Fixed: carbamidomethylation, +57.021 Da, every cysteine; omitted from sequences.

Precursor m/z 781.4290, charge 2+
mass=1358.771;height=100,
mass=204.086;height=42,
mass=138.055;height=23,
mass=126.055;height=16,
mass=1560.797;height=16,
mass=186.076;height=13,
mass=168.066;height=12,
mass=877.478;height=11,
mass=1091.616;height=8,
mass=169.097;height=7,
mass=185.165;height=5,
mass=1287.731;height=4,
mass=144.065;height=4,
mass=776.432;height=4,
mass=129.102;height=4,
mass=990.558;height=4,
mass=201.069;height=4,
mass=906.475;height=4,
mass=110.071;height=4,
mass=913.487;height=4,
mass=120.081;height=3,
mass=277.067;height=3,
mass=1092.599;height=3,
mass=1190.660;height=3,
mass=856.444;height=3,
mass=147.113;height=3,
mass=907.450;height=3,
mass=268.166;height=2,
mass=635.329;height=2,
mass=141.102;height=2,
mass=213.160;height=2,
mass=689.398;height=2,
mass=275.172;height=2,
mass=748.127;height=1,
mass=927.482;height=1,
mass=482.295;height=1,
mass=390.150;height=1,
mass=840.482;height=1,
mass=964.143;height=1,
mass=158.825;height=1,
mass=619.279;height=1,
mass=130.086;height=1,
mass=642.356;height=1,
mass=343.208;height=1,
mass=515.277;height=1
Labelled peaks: y1 +K = 147.113, y3 +GA = 275.172, y7 = 689.398, y8 +S = 776.432, y9 +T = 877.478, y10 +L = 990.558, y11 +T = 1091.616, y12 +V = 1190.660, y13 +P = 1287.731, b2 +AP = 169.097, b3 +V = 268.166, b5 +TL = 482.295, b9 = 840.482, y1-H2O = 129.102, y1-NH3 = 130.086, a2 = 141.102, HexNAc fragment oxonium = 138.055, HexNAc fragment oxonium = 144.065, HexNAc-2H2O oxonium = 168.066, HexNAc-H2O oxonium = 186.076, HexNAc oxonium = 204.086, Y0 = 1358.771
Peptide: APVTLTSGILMGAK, carrying O-linked sugar of composition HexNAc1 (+203.079 Da) at an undetermined site
ID confidence: probable, 90%
Neutral mass: 1560.843 Da

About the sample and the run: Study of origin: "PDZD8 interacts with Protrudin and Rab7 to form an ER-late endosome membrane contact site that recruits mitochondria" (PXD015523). Derived from Homo sapiens. Recorded for this sample: strain: HCT116; material: cells; treatment: DSP crosslinking; extract: immunoprecipitation, on-bead tryptic digest. Digestion of the proteins employed trypsin. The instrument in this experiment was Q Exactive Plus. The software merged each recognised isotope cluster into one peak at charge 1.